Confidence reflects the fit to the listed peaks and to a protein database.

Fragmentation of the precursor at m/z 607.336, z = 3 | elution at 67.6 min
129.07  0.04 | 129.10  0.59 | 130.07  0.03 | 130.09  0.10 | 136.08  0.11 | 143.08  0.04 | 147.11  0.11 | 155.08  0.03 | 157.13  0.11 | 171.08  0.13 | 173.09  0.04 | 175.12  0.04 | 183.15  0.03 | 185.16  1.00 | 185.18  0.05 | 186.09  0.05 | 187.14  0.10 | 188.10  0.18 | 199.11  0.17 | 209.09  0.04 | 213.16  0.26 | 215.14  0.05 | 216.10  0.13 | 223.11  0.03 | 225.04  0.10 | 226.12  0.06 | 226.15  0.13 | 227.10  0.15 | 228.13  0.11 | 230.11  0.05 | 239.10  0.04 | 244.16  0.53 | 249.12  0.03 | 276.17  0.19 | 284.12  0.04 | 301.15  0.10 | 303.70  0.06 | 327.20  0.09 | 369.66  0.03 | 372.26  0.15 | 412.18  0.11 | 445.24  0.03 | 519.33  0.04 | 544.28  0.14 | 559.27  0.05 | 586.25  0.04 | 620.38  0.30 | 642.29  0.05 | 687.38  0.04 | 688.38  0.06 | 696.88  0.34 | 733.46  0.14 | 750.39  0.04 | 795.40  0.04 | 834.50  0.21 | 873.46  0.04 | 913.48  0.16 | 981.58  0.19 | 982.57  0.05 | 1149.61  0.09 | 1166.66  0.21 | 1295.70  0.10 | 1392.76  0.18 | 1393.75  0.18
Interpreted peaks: 147.11 = y1 | 244.16 = y2 | 372.26 = y3 | 519.33 = y4 | 620.38 = y5 | 733.46 = y6 | 834.50 = y7 | 981.58 = y8 | 1166.66 = y10 | 1295.70 = y11 | 1392.76 = y12 | 696.88 = y12++ | 213.16 = b2 | 327.20 = b3 | 129.10 = y1-H2O | 130.09 = y1-NH3 | 226.15 = y2-H2O | 688.38 = y12-NH3++ | 185.16 = a2 | 186.09 = GQ internal | 187.14 = TI-CO internal | 188.10 = NT-CO internal | 199.11 = TP internal | 209.09 = PE-H2O internal | 215.14 = TI internal | 216.10 = NT internal | 227.10 = PE internal | 228.13 = IN internal | 249.12 = FT internal | 284.12 = PEG internal | 412.18 = PEGQ internal | 1393.75 = y12 isotope
Plausible peptides:
1. VINTPEGQFTITFKPK (very high, 99%)
Mods: none; Calculated mass: 1818.9880 Da; Explained intensity: 74%; Residues whose order the peaks leave open: V1-I2, G7-Q8

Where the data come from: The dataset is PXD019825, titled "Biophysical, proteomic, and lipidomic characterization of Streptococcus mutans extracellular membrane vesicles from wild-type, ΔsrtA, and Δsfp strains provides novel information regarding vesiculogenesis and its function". The analysed material came from Streptococcus mutans serotype C. Streptococcus mutans wild type and deletion mutants of sortase A and the 4'-phosphopantetheinyl transferase Sfp were compared. These runs are the proteomes of cytoplasmic membrane preparations from each strain. The design tests how the gene deletions change the membrane proteome. Experimental condition: material: cytoplasmic membrane; medium: Terleckyj defined medium; genotype: srtA deletion. Proteolysis: trypsin. Measurements were performed with Q Exactive HF as the instrument.